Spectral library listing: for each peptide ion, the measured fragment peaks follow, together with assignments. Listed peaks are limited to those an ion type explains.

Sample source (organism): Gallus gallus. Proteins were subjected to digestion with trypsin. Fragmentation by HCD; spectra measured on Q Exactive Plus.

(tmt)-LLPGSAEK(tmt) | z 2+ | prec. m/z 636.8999
230.170 73 tag ion
315.259 25 a1
343.254 82 b1
376.275 25 y1
409.234 7 y6 2+
428.343 15 a2
456.338 58 b2
505.321 7 y2
576.358 5 y3
627.887 3 precursor-H2O 2+
663.391 6 y4
720.410 10 y5
799.446 4 y6-H2O
817.461 100 y6
897.522 5 b7
930.544 20 y7
Confidence: confident, 99%

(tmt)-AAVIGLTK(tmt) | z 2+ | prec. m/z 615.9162
230.170 100 tag ion
273.211 29 a1
301.207 92 b1
344.250 6 a2
372.243 40 b2
376.275 38 y1
443.317 14 a3
471.311 50 b3
477.323 25 y2
584.396 26 b4
590.407 15 y3
641.415 15 b5
647.428 45 y4
754.496 8 b6
760.510 30 y5
859.579 10 y6
Confidence: fairly confident, 90%

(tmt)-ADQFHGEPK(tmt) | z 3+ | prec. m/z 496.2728
110.071 100 imm. H
120.081 22 imm. F
195.088 6 HG internal
230.170 21 tag ion
237.168 3 y2 2+
301.207 3 b1
306.120 4 HGE-H2O internal
324.130 4 HGE internal
376.275 17 y1
398.729 9 y5 2+
414.713 16 b5 2+
416.234 24 b2
443.224 18 b6 2+
473.328 67 y2
507.744 6 b7 2+
516.297 6 a3
544.292 42 b3
584.360 4 y3-H2O
602.372 4 y3
659.391 28 y4
663.365 21 a4
691.360 42 b4
796.450 3 y5
1014.486 2 b7
Confidence: confident, 99%

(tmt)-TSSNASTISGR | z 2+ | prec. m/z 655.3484
112.087 21 imm. R-NH3
158.092 47 y1-NH3
175.119 81 y1
215.114 20 y2-NH3
230.170 100 tag ion
302.145 49 y3-NH3
331.218 40 b1
418.251 25 b2
619.325 35 b4
646.343 100 precursor-H2O 2+
662.364 14 a5
690.361 25 b5
691.373 15 y7
759.382 15 b6-H2O
777.393 31 b6
805.411 17 y8
860.425 29 b7-H2O
878.445 62 b7
892.442 15 y9
979.473 55 y10
991.529 22 b8
1135.561 23 b10
Confidence: confident, 99%